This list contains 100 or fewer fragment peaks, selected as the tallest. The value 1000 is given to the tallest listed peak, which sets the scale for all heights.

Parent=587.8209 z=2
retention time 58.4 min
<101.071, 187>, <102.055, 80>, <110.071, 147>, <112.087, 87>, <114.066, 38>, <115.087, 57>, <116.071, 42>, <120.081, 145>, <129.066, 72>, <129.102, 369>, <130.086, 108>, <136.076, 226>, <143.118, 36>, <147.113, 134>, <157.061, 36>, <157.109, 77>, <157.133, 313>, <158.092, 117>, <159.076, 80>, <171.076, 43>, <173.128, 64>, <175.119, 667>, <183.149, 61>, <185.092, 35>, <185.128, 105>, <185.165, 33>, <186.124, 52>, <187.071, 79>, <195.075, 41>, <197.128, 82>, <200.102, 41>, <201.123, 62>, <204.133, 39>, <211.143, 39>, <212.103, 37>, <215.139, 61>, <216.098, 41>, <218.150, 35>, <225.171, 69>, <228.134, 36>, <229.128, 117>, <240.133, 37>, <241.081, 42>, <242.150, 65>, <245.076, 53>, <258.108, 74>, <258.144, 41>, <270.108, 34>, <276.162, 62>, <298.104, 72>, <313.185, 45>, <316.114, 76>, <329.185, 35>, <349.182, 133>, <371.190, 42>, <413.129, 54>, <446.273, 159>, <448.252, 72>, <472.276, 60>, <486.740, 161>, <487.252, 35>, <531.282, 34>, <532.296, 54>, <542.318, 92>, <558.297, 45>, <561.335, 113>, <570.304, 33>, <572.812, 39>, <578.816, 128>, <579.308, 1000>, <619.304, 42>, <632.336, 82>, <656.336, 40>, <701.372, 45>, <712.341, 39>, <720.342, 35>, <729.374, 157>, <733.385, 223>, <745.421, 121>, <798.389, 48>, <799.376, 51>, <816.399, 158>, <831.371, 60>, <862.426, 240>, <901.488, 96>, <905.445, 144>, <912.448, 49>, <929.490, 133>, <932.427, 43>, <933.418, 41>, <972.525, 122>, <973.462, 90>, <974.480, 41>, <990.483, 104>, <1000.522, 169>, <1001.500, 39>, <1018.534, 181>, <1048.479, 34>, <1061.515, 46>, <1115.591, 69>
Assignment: RIC(+57.02)LGESIAR
Posterior probability: 0.99
Mods: carbamidomethylation on C3
Matched intensity: 42%
Cleavages seen: 8 of 9
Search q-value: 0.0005
Observed mass: 1173.627 Da
Stretches of unproven order: G5-E6
Fragment matches:
m/z 579.308: precursor-NH3++
m/z 175.119: y1+
m/z 1018.534: y9+
m/z 1000.522: b9+
m/z 446.273: y4+
m/z 816.399: b7+
m/z 729.374: b6+
m/z 905.445: y8+
m/z 929.490: b8+
m/z 578.816: precursor-H2O++
m/z 972.525: a9+
m/z 745.421: y7+
m/z 229.128: y2-NH3+
m/z 158.092: y1-NH3+
m/z 901.488: a8+
m/z 112.087: immonium R-NH3
m/z 632.336: y6+
m/z 102.055: immonium E
m/z 157.109: y1-H2O+
m/z 799.376: b7-NH3+
m/z 912.448: b8-NH3+
m/z 798.389: b7-H2O+
m/z 701.372: a6+
m/z 558.297: y5-NH3+
m/z 712.341: b6-NH3+
m/z 1001.500: y9-NH3+
Likely also present: ALQEGDLVSSR, 2+, precursor 587.81. Ions: b2+ 185.128, b3+ 313.185, y3+ 349.182, y4+ 448.252, y5+ 561.335, y7+ 733.385, y8+ 862.426, y9+ 990.483

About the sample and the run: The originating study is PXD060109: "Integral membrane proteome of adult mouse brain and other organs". This one is from Mus musculus. Label-free quantitative proteomics of integral membrane fractions from brain and other organs of adult wild-type mice, used to compare the abundance of calcium transport systems (PMCA, NCX, SERCA) across tissues. There is one run per tissue. Sample conditions: genotype: wild type; material: lung; extract: integral membrane fraction (carbonate-extracted); time: adult. The digestion used trypsin.